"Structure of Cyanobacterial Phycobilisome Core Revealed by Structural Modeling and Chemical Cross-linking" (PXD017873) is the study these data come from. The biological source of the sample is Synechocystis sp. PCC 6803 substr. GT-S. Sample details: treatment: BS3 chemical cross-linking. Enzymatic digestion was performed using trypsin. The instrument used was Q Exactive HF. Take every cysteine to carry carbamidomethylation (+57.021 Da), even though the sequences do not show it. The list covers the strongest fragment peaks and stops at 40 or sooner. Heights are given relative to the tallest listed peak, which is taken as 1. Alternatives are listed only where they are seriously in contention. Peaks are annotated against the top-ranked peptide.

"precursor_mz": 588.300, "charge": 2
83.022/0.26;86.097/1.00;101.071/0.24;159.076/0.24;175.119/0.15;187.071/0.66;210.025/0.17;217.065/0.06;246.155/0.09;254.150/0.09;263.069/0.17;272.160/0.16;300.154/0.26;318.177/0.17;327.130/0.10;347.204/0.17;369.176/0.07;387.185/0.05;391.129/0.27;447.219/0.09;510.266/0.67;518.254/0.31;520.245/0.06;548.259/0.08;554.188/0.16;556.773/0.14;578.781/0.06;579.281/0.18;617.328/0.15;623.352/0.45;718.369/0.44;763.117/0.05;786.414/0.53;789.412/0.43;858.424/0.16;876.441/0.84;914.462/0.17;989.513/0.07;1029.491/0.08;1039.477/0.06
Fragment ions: 318.177 -> y(3) +GNK, 447.219 -> y(4) +E, 518.254 -> y(5) +A, 617.328 -> y(6) +V, 718.369 -> y(7) +T, 789.412 -> y(8) +A, 876.441 -> y(9) +S, 989.513 -> y(10) +L, 187.071 -> b(2) +DA, 300.154 -> b(3) +L, 387.185 -> b(4) +S, 858.424 -> b(9), 1029.491 -> b(11) +GN, 369.176 -> b(4)-H2O, 159.076 -> a(2), 272.160 -> a(3), 86.097 -> imm(L/I)
Rank 1: DALSATVAEGNK [0.99]
Modified residues: none | Bond coverage: 9 of 11 | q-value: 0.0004 | Precursor neutral mass: 1174.585 Da | Order not fixed by the main ion series: D1-A2, G10-N11